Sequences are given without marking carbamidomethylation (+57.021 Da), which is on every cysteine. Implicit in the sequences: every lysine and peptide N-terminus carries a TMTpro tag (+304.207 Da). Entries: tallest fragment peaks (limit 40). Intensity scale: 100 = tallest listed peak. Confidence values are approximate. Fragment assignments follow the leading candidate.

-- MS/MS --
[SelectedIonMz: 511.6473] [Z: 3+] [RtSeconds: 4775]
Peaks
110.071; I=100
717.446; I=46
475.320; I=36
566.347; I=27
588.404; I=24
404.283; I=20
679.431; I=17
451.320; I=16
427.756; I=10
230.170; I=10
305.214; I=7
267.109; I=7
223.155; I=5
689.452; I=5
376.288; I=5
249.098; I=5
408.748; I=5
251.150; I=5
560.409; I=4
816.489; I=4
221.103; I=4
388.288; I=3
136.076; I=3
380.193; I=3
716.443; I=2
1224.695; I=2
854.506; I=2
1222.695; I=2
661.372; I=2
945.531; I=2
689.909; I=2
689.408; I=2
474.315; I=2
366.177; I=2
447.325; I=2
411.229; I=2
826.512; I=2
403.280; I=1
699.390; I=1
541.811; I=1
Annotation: 451.320 (y1 +K); 566.347 (y2 +D); 679.431 (y3 +L); 816.489 (y4 +H); 408.748 (y4^2); 945.531 (y5 +E); 404.283 (b1 +V); 475.320 (b2 +A); 588.404 (b3 +I); 717.446 (b4 +E); 854.506 (b5 +H); 427.756 (b5^2); 541.811 (b7^2 +LD); 376.288 (a1); 447.325 (a2); 560.409 (a3); 689.452 (a4); 826.512 (a5); 223.155 (int(HL-28)); 249.098 (int(EH-18)); 251.150 (int(HL)); 267.109 (int(EH)); 366.177 (int(HLD)); 380.193 (int(IEH)); 110.071 (imm(H)); 305.214 (intact tag)
Ranked matches:
  VAIEHLDK 0.99
Modified residues: only the fixed ones
Molecular formula: C57[13C]14H119N13[15N]4O19
Monoisotopic mass: 1531.9219 Da
Error: -1.2 ppm
Cleavages seen: 7 of 7
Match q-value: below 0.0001
Protein's organism: Homo sapiens
Observed mass: 1531.920 Da

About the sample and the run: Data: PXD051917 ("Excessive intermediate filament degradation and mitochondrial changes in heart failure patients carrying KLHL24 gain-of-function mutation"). The sample was sourced from Homo sapiens. Protease: trypsin. Instrument: Orbitrap Exploris 480 (fragmentation by HCD).